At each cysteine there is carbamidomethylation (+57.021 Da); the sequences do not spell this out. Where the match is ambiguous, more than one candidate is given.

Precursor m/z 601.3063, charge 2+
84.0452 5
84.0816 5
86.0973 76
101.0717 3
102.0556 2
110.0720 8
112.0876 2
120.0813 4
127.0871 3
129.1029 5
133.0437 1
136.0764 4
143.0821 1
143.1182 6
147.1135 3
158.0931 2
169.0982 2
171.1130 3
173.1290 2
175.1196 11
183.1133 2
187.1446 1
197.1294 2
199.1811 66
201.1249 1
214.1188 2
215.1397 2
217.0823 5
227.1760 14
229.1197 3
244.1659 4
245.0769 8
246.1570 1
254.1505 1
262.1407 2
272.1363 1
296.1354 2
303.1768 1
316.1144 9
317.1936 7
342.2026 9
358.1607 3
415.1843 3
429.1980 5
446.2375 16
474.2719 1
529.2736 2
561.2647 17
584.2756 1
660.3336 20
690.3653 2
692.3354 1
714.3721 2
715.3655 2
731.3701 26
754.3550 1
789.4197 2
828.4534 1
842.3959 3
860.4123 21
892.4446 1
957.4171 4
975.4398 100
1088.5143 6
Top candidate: LIDEAVDEAAR - 0.99
PTMs: none
Monoisotopic mass: 1200.5986 Da
Matched intensity: 83%
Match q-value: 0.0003
Protein: Peptidyl-tRNA hydrolase (pth, A0ABD0C163)
Precursor neutral mass: 1200.598 Da
Order not fixed by the main ion series: none
Annotated peaks: y1 at 175.1196 | y2 at 246.1570 | y3 at 317.1936 | y4 at 446.2375 | y5 at 561.2647 | y6 at 660.3336 | y7 at 731.3701 | y8 at 860.4123 | y9 at 975.4398 | b2 at 227.1760 | b3 at 342.2026 | y1-NH3 at 158.0931 | y8-H2O at 842.3959 | a2 at 199.1811 | internal AA at 143.0821 | internal AV-CO at 143.1182 | internal AV at 171.1130 | internal ID-CO at 201.1249 | internal DE-CO at 217.0823 | internal ID at 229.1197 | internal DE at 245.0769 | internal DEA at 316.1144 | internal IDE at 358.1607 | internal DEAV at 415.1843 | internal IDEA at 429.1980 | Imm-E-H2O at 84.0452 | Imm-L/I at 86.0973 | Imm-E at 102.0556 | Imm-R-NH3 at 112.0876

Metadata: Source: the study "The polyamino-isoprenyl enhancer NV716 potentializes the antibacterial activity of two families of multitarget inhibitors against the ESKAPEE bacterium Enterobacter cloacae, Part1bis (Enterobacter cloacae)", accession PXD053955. The sample was obtained from Enterobacter cloacae. Cells treated overnight with probe plus NV716 were bead-lysed, clicked to desthiobiotin-PEG3-azide and enriched on streptavidin. Proteins ran briefly into a NuPAGE gel and were trypsin digested. LC-MS/MS ran on a Q Exactive Plus with HCD, label-free quantification. Recorded for this sample: strain: ATCC 23355; material: cell lysate; extract: streptavidin enrichment of click-labelled proteins. Enzymatic digestion was performed using trypsin. MS/MS acquired on Q Exactive Plus. Charge deconvolution was applied to those fragments whose charge was readable.